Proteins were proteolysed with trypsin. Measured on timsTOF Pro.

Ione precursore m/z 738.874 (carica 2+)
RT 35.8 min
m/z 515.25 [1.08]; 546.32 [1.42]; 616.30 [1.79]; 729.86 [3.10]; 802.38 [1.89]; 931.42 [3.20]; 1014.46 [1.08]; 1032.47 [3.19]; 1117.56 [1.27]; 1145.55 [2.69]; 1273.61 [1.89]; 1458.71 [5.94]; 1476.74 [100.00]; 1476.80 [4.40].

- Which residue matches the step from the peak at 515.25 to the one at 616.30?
  The difference is 101.05, which corresponds to threonine (T), residue mass 101.05.

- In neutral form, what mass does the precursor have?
  1475.733 Da, from (m/z − 1.00728) × 2.

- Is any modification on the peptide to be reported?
  No, none.

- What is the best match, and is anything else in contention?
  RDSGVTWETLQGK
Posterior probability: 99%
Runners-up: n/a

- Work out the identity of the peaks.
  1476.74 [p], 931.42 [b8], 1032.47 [b9], 729.86 [p-H2O^2+], 1145.55 [b10], 802.38 [b7], 1273.61 [b11], 616.30 [b6], 546.32 [y5], 1117.56 [a10], 1014.46 [b9-H2O], 515.25 [b5]